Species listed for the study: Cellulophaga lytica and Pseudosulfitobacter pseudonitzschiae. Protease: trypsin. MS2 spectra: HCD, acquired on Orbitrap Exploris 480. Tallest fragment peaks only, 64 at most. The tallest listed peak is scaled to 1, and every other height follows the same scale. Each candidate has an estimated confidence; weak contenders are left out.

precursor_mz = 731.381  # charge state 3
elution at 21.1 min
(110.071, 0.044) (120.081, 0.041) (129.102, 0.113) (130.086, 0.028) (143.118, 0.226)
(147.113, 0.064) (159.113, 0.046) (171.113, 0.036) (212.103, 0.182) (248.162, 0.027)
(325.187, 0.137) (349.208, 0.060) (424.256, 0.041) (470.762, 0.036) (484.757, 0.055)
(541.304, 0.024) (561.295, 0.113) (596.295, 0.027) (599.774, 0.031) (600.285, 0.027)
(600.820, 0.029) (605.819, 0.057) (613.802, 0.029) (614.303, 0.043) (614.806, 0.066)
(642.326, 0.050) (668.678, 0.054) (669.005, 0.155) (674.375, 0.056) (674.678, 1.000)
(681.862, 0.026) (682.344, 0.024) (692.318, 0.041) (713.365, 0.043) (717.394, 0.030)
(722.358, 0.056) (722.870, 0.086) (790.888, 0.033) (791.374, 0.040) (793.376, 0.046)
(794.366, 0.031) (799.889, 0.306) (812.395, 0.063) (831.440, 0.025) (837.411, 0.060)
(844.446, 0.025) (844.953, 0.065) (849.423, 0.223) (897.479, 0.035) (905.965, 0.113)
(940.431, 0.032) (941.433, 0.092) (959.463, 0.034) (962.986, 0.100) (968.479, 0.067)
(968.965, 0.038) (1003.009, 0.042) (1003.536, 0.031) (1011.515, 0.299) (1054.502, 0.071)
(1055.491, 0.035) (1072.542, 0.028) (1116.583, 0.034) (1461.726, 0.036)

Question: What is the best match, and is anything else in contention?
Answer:
- GIPNIVHGVNHLEHNPDTTK	confident

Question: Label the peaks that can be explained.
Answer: 110.071 -> immonium H, 129.102 -> y1-18, 130.086 -> y1-17, 143.118 -> a2, 147.113 -> y1, 171.113 -> b2, 212.103 -> internal PN, 248.162 -> y2, 325.187 -> internal IPN, 349.208 -> y3, 424.256 -> internal PNIV, 561.295 -> y5, 596.295 -> y10^2, 642.326 -> y17^3, 674.678 -> y18^3, 681.862 -> b13-18^2, 722.358 -> y13-18^2, 790.888 -> y14-18^2, 791.374 -> y14-17^2, 799.889 -> y14^2, 812.395 -> y7, 849.423 -> y15^2, 905.965 -> y16^2, 941.433 -> y8, 962.986 -> y17^2, 1003.009 -> y18-17^2, 1011.515 -> y18^2, 1054.502 -> y9, 1461.726 -> y13